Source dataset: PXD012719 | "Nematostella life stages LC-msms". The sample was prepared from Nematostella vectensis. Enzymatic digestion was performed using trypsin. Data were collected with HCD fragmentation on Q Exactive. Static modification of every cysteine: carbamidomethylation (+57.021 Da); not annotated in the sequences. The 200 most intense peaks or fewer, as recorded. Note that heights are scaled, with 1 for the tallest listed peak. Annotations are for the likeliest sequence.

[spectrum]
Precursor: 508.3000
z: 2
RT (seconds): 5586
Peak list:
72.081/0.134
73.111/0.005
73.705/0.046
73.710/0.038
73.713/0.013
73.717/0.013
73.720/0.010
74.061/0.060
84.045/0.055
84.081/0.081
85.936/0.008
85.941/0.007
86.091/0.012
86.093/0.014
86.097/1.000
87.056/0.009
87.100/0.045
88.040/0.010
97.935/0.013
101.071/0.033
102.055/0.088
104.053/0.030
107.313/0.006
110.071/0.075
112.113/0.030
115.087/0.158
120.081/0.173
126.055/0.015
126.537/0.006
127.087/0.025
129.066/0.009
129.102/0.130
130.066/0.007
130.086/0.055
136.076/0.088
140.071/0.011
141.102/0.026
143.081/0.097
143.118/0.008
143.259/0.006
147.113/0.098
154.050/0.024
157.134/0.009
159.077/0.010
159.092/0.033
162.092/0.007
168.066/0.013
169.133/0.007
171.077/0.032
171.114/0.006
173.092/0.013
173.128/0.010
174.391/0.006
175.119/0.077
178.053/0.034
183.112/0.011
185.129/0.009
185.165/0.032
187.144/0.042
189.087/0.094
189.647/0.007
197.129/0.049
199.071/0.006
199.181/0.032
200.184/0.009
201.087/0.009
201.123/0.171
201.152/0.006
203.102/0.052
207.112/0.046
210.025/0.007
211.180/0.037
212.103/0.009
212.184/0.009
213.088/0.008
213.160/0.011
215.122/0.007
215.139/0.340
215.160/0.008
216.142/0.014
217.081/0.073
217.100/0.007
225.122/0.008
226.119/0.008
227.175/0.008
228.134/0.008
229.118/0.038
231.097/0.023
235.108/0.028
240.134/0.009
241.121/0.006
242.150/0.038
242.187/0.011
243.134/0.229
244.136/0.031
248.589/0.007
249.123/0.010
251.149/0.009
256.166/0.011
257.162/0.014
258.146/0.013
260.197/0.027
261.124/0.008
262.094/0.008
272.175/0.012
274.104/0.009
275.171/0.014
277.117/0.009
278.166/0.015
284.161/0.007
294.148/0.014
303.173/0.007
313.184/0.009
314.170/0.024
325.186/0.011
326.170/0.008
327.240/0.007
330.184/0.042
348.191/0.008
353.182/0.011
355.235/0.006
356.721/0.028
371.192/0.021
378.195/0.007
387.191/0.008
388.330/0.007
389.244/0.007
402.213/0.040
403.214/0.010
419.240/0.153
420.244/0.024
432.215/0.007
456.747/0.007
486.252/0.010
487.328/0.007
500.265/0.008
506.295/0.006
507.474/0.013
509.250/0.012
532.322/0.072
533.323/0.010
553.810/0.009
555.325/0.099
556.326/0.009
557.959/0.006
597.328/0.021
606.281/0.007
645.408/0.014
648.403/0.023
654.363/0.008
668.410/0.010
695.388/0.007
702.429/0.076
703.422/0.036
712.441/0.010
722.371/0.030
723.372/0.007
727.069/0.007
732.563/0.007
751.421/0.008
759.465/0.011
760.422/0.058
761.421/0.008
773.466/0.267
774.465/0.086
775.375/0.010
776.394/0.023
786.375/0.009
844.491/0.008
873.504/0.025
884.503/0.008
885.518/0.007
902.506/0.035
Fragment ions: 84.05: E-H2O immonium, 86.10: L/I immonium, 87.10: L/I immonium isotope, 101.07: int AG-CO, 102.06: E immonium, 120.08: F immonium, 129.07: int AG, 143.12: int GL-CO, 171.11: int GL, 173.09: int EA-CO, 175.12: y1, 199.18: int LI-CO, 200.18: int LI-CO isotope, 201.09: int EA, 215.14: a2, 216.14: a2 isotope, 225.12: b2-H2O, 227.18: int LI, 242.15: int AGL, 243.13: b2, 244.14: b2 isotope, 314.17: b3, 353.18: b4-H2O, 355.24: int AGLI, 371.19: b4, 402.21: y3-NH3, 403.21: y3-NH3 isotope, 419.24: y3, 420.24: y3 isotope, 532.32: y4, 533.32: y4 isotope, 645.41: y5, 702.43: y6, 773.47: y7, 774.47: y7 isotope, 884.50: y8-H2O, 902.51: y8
Candidate peptides:
  LEAGLIPFR [0.99]
Mods: none; Formula: C48H78N12O12; Precursor error: -0.8 ppm; Intensity explained: 49%; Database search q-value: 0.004; From protein: Uncharacterized protein (NEMVEDRAFT_v1g247512, A7SUN8); Organism: Nematostella vectensis; Observed mass: 1014.585 Da